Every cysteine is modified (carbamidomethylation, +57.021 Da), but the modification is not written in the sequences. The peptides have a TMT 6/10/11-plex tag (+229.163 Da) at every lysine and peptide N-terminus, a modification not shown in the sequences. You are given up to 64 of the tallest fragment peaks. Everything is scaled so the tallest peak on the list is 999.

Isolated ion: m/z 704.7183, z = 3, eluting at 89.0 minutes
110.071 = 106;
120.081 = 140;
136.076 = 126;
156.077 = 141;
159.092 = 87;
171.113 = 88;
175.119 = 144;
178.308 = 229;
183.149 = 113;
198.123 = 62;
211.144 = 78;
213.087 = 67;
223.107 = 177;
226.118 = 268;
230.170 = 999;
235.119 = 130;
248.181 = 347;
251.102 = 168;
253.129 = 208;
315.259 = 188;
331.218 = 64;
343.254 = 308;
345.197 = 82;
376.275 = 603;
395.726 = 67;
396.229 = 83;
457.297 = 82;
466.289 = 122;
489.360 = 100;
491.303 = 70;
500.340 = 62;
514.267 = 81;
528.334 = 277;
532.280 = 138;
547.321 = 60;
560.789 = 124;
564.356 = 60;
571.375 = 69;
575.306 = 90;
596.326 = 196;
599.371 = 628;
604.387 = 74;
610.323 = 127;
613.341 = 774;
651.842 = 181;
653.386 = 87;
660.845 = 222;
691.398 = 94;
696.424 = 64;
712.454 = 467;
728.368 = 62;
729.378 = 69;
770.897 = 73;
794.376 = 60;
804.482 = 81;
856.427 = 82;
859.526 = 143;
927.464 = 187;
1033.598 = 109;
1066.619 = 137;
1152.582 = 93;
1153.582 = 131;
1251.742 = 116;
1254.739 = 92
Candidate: INAAIFTPQAQDPQNVR
Confidence: 0.99
PTMs: only the fixed ones | Elemental formula: C90[13C]4H151N26[15N]O28 | Calculated monoisotopic mass: 2111.1326 Da | Intensity explained: 45% | Bond coverage: 12 of 16 | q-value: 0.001 | Source protein: Unconventional myosin-VIIb (Myo7b, Q99MZ6) | Protein positions: 414-430 | Order not fixed by the main ion series: P8-Q9, P13-V16
Peak labels:
imm F 120.081
y1 175.119
cleaved tag 230.170
a1 315.259
b1 343.254
b2 457.297
a3 500.340
b3 528.334
a4 571.375
b4 599.371
y5 613.341
b5 712.454
y6 728.368
y7 856.427
b6 859.526
y8 927.464
y10 1152.582
y10 iso1 1153.582

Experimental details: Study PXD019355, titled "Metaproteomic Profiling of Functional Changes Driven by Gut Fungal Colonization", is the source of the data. Species sampled: Mus musculus. The sample: material: jejunal tissue. Peptides were generated by digestion with trypsin. Acquired on Orbitrap Fusion Lumos with HCD.